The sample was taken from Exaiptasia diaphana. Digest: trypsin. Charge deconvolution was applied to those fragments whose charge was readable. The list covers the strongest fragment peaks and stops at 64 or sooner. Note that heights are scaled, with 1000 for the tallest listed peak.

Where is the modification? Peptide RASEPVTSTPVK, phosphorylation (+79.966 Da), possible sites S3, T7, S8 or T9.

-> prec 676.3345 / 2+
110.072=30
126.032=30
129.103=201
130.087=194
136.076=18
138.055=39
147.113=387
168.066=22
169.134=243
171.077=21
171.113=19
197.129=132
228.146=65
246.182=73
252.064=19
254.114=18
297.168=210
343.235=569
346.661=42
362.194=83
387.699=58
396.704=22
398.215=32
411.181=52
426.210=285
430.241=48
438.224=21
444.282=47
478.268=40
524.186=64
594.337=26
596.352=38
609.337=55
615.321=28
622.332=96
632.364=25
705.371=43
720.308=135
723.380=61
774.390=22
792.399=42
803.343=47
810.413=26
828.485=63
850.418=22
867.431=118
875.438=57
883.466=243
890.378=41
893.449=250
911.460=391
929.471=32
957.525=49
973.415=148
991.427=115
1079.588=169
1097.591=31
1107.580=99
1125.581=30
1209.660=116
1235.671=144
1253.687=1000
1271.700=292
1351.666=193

When tested against b4 at 524.186, b6 at 720.308 and y8 at 828.485, the placement at S3 holds and the placement at T7 does not. There is a fit between b4 at 524.186, b6 at 720.308 and y8 at 828.485 and S3, and none between b4 at 524.186, b6 at 720.308 and y8 at 828.485 and S8. The ion evidence from b4 at 524.186, b6 at 720.308 and y8 at 828.485 matches a modified S3 and not a modification on T9. The site is S3: RAS[Phospho]EPVTSTPVK.

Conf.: confident
Ions assigned: 147.113 = y1, 246.182 = y2, 343.235 = y3, 444.282 = y4, 632.364 = y6, 828.485 = y8, 957.525 = y9, 228.146 = b2, 524.186 = b4, 720.308 = b6, 411.181 = b7^2, 129.103 = y1-H2O, 130.087 = y1-NH3, 1097.591 = y11-H3PO4, 297.168 = b3-H3PO4, 426.210 = b4-H3PO4, 622.332 = b6-H3PO4, 723.380 = b7-H3PO4, 803.343 = b7-H2O, 362.194 = b7-H3PO4^2, 810.413 = b8-H3PO4, 890.378 = b8-H2O, 911.460 = b9-H3PO4, 991.427 = b9-H2O, 1107.580 = b11-H3PO4, 1351.666 = precursor, 169.134 = internal PV-CO, 197.129 = internal PV